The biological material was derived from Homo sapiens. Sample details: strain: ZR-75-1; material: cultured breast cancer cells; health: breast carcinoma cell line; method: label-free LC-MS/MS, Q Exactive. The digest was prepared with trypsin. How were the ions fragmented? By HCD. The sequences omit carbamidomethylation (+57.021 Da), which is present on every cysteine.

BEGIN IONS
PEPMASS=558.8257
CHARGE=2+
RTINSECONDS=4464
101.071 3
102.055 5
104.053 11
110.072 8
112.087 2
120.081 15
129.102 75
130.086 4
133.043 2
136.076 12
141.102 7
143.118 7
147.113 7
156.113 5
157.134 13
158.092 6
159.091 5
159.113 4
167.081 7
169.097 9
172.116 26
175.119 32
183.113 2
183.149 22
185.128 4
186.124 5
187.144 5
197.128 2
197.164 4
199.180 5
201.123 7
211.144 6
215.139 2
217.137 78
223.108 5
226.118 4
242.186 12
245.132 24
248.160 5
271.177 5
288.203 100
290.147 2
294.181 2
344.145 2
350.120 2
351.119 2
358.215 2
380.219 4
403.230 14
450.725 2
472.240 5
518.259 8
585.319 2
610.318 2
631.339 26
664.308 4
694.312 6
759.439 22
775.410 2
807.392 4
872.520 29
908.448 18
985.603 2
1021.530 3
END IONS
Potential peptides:
1. MILKIDDIR | very high
Modifications: none
Monoisotopic mass: 1115.6373 Da
Error: -0.4 ppm
Protein's organism: Homo sapiens
Measured neutral mass: 1115.637 Da
Residues the ladder does not order: none
Fragment matches: 288.203 -> y2 | 217.137 -> a2 | 175.119 -> y1 | 872.520 -> y7 | 631.339 -> y5 | 245.132 -> b2 | 759.439 -> y6 | 403.230 -> y3 | 242.186 -> int. LK | 104.053 -> M immonium | 518.259 -> y4 | 158.092 -> y1-17 | 271.177 -> y2-17 | 472.240 -> int. KIDD | 380.219 -> y6^2 | 358.215 -> b3 | 344.145 -> int. IDD | 112.087 -> R-17 immonium | 985.603 -> y8